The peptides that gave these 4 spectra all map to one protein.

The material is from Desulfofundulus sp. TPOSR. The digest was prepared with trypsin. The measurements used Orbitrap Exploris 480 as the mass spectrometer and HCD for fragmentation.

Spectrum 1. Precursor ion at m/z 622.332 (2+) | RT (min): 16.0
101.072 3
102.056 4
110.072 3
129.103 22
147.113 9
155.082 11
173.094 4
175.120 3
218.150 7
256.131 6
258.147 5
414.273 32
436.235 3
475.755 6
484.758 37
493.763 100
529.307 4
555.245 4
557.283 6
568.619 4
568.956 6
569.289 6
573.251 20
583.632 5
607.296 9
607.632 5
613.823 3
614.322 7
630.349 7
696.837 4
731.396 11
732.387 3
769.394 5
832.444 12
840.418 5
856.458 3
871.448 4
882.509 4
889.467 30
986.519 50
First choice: SGIPGTTTDPVAK [high, 99%]
Fragment assignments: y1-H2O 129.103, y1 147.113, int PG 155.082, y2 218.150, int PGT 256.131, b3 258.147, y4 414.273, y9-H2O²⁺ 436.235, y10-H2O²⁺ 484.758, y10²⁺ 493.763, int PGTTTD 573.251, precursor-NH3²⁺ 613.823, b7 614.322, y6 630.349, y7 731.396, y8 832.444, y9-H2O 871.448, y9 889.467, y10 986.519

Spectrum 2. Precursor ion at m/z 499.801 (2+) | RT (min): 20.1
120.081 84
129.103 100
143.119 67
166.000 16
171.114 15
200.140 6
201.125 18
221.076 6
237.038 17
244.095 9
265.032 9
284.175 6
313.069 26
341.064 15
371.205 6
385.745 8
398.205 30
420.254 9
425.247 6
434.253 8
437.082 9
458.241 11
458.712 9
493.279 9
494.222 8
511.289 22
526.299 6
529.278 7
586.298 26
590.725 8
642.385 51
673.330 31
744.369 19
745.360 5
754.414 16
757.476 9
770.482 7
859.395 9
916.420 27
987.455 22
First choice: DLKPGDKIL [high, 99%]
Fragment assignments: a2 201.125, y7²⁺ 385.745, b8-H2O²⁺ 425.247, b8²⁺ 434.253, b5-H2O 493.279, b5 511.289, y6 642.385, b7 754.414, y7 770.482

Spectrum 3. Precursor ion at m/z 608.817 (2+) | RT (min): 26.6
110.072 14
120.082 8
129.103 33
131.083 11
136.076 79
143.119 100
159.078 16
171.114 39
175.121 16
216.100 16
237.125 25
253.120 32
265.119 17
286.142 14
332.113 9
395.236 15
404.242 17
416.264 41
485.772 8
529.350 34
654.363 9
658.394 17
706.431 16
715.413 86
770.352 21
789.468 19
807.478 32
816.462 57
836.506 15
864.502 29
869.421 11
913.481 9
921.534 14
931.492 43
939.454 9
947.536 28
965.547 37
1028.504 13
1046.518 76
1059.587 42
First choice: GLDDTGELGALR [high, 99%]
Fragment assignments: int TG-CO 131.083, a2 143.119, int TG 159.078, b2 171.114, y1 175.121, b3 286.142, int DDT 332.113, y4 416.264, y5 529.350, y6 658.394, y7 715.413, y8 816.462, y9-H2O 913.481, y9 931.492, y10-H2O 1028.504, y10 1046.518

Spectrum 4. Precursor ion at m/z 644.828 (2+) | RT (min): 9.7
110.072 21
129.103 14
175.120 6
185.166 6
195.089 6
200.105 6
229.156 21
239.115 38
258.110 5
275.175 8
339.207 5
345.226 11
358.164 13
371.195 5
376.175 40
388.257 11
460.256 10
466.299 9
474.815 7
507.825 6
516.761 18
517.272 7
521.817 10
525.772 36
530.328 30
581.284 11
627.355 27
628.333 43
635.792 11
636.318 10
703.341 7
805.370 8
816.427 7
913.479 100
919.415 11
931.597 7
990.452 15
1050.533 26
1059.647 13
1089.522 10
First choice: THHPIQDDIGR [high, 99%]
Fragment assignments: imm(H) 110.072, y1 175.120, b2 239.115, int PIQ 339.207, y3 345.226, b3-H2O 358.164, b3 376.175, y4 460.256, y9²⁺ 525.772, precursor-NH3²⁺ 636.318, y6 703.341, y7 816.427, y8 913.479, y9 1050.533

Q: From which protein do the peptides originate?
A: Iron-only hydrogenase maturation protein HydF (SAMN02745219_01261, A0A1M6ENH9, Desulfofundulus thermosubterraneus).

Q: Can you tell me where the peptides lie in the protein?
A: SGIPGTTTDPVAK (40-52), GLDDTGELGALR (69-80), DLKPGDKIL (291-299), THHPIQDDIGR (305-315).

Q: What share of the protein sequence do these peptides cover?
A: Residue count: 45 covered of 426 total (11%).